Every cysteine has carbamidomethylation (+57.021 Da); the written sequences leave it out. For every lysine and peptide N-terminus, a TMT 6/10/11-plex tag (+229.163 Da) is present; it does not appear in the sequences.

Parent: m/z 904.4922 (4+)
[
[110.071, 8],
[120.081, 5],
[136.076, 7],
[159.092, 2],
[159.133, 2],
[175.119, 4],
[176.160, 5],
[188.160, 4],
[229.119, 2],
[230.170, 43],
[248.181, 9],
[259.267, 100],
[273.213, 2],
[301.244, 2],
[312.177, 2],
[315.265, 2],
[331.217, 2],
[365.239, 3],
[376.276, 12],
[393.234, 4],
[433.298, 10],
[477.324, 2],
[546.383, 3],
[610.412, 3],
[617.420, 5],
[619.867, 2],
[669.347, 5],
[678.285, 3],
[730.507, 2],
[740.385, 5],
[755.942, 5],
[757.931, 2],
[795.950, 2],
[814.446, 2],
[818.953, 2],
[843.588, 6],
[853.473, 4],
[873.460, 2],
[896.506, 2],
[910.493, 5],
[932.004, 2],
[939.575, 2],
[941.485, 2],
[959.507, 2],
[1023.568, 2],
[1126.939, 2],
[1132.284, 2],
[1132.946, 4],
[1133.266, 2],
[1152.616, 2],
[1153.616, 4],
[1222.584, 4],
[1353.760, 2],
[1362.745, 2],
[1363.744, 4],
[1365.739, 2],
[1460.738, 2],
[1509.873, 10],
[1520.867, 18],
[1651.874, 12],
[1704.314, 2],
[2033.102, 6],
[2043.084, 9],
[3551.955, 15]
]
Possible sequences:
1) YFEALGLEKPM(+15.99)PEDGYRGEDIIAIGK: secure
Molecular formula: C156[13C]12H263N34[15N]3O48S
Calculated monoisotopic mass: 3613.9311 Da
Precursor error: +2.4 ppm
Intensity explained: 38%
Backbone bonds with an ion: 15 of 25
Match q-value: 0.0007
Observed mass: 3613.940 Da
Stretches of unproven order: F2-E3, P10-D14, G15-D20
Identified fragments: {"120.081": "imm(F)", "136.076": "imm(Y)", "230.170": "cleaved tag", "365.239": "a1", "376.276": "y1", "393.234": "b1", "433.298": "y2", "546.383": "y3", "617.420": "y4", "669.347": "b3", "730.507": "y5", "740.385": "b4", "843.588": "y6", "853.473": "b5", "910.493": "b6", "1023.568": "b7", "1152.616": "b8", "1509.873": "b9", "1520.867": "y12"}

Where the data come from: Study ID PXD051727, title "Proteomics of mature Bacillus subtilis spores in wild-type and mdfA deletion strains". Sample: Bacillus subtilis PY79. Sample conditions: strain: PY79; material: mature spores; extract: high pH reversed-phase peptide fraction; fraction: 5. The digest was prepared with trypsin. Mass spectrometer used: Orbitrap Fusion.